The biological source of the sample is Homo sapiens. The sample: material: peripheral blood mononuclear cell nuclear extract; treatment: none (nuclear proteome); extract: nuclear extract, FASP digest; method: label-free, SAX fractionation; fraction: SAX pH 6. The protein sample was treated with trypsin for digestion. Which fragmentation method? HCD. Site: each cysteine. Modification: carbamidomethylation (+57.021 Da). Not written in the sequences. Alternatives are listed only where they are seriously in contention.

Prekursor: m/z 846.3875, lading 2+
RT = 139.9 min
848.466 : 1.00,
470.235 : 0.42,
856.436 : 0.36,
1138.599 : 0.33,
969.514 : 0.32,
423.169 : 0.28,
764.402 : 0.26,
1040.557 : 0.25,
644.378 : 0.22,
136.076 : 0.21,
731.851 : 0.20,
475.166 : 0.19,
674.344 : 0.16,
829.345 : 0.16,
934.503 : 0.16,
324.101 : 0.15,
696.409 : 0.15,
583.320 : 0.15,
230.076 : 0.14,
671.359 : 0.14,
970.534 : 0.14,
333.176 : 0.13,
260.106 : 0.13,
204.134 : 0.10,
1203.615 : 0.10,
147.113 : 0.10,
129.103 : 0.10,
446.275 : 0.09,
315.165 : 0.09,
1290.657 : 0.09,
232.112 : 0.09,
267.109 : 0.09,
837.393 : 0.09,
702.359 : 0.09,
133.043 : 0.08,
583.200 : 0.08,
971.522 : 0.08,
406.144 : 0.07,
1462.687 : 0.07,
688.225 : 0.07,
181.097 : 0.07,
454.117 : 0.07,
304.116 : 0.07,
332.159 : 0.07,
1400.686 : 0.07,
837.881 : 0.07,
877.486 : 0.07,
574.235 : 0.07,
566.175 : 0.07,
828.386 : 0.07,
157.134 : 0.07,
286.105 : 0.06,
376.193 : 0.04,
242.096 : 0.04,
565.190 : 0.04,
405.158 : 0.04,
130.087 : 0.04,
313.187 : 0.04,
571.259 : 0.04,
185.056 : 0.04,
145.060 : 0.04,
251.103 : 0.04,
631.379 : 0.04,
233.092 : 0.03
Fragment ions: 147.113 y1 | 204.134 y2 | 333.176 y3 | 470.235 y4 | 583.320 y5 | 696.409 y6 | 856.436 y7 | 969.514 y8 | 1040.557 y9 | 1203.615 y10 | 1290.657 y11 | 674.344 y12²⁺ | 1462.687 y13 | 731.851 y13²⁺ | 230.076 b2 | 129.103 y1-H2O | 130.087 y1-NH3 | 315.165 y3-H2O | 837.393 precursor-H2O²⁺ | 837.881 precursor-NH3²⁺ | 133.043 immonium C(cam) | 136.076 immonium Y
Candidate peptides:
1. DNN(deam)GSYALCLLHEGK [very strong, 99%]
Molecular formula: C71H110N20O26S
Protein: Tyrosine-protein kinase SYK (SYK, P43405)
Protein positions: 198-212